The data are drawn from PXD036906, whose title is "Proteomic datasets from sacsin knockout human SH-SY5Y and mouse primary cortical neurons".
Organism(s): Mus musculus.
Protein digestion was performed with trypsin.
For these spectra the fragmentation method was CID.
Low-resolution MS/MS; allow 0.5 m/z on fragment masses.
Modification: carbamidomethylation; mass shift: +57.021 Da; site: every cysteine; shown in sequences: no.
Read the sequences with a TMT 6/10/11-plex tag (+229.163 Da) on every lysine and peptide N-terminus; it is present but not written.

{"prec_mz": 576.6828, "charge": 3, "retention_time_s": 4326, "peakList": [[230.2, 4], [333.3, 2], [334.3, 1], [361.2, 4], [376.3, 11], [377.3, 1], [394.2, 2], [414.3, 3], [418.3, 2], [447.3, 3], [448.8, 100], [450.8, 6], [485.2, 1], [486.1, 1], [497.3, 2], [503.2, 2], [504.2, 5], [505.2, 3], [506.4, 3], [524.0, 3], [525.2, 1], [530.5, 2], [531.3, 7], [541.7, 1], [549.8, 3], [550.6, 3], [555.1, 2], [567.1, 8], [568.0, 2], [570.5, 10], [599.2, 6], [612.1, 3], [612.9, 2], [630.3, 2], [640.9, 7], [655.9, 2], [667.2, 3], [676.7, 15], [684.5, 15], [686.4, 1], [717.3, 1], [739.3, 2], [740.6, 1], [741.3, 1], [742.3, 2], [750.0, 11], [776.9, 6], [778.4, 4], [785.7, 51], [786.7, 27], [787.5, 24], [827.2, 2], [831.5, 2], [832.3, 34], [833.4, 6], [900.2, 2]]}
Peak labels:
361.2: b1
376.3: y1
377.3: y1 isotope
448.8: y3++
506.4: y4++
531.3: b3
549.8: y5++
599.2: y6++
655.9: y7++
676.7: b8++
684.5: y8++
832.3: b6
833.4: b6 isotope
First choice: MGIVSDYKK [99%]
Modifications: only the fixed ones
Elemental formula: C70[13C]12H137N14[15N]3O20S
Calculated monoisotopic mass: 1727.0260 Da
Precursor error: +0.3 ppm
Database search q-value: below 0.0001
From protein: Ubiquitin-like modifier-activating enzyme 5 (Uba5, Q8VE47)
Measured neutral mass: 1727.027 Da
Stretches of unproven order: Y7-K8